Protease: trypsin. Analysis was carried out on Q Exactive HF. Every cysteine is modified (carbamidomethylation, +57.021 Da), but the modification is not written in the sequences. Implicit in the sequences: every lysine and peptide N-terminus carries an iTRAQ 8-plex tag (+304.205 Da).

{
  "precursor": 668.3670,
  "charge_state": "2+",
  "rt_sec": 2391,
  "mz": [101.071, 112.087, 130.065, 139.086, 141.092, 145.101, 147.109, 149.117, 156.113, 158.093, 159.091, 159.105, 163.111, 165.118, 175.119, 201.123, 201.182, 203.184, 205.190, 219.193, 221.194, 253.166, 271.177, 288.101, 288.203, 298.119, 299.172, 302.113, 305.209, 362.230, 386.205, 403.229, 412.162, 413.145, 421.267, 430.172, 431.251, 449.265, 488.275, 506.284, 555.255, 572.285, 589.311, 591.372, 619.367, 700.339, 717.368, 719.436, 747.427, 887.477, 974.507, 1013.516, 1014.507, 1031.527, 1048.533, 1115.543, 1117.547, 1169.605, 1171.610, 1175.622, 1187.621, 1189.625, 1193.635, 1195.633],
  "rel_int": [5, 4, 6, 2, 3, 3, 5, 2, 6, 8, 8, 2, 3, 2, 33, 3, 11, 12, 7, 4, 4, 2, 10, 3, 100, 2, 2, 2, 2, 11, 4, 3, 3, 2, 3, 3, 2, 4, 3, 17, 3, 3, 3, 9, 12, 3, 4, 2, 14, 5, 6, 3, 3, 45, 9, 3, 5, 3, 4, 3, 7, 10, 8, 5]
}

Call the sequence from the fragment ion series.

The precursor's neutral mass is 1334.719 Da, given m/z 668.3670 and charge 2+.

From a start of water plus a proton (19.018), the y ions read from the C-terminal end:
y1 175.119: +156.101 = R
y2 288.203: +113.084 = L/I
y3 403.229: +115.026 = D
y4 589.311: +186.082 = W
y5 717.368: +128.057 = Q
y7 887.477: +170.109 = a gap (could be A + V, or G + L/I, in either order)
y8 974.507: +87.030 = S
Taking the last y ion from MH+ leaves 361.22 = G with the terminal +304.21

b-ion series, N-terminus onward, starting at 1.007 (a proton):
b1 362.230: +361.223 = G with the terminal +304.21
b2 449.265: +87.035 = S
b3 506.284: +57.019 = G
b4 619.367: +113.083 = L/I
b5 747.427: +128.060 = Q
b7 1048.533: +301.106 = a gap (could be D + W, in either order)
Last b ion to MH+ minus water: 269.18 = a gap (could be L/I + R, in either order)

We match the spectrum to GSGIQWDLR, calculated mass 1334.725 Da. These steps cannot tell L from I.

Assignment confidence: very high, 99%
Assignments:
101.071,imm. Q
112.087,imm. R-NH3
158.093,y1-NH3
159.091,imm. W
175.119,y1
271.177,y2-NH3
288.203,y2
299.172,int(GIQ)
302.113,int(WD)
362.230,b1
386.205,y3-NH3
403.229,y3
421.267,a2
430.172,int(QWD)
431.251,b2-H2O
449.265,b2
488.275,b3-H2O
506.284,b3
572.285,y4-NH3
589.311,y4
591.372,a4
619.367,b4
700.339,y5-NH3
717.368,y5
719.436,a5
747.427,b5
887.477,y7
974.507,y8
1031.527,b7-NH3
1048.533,b7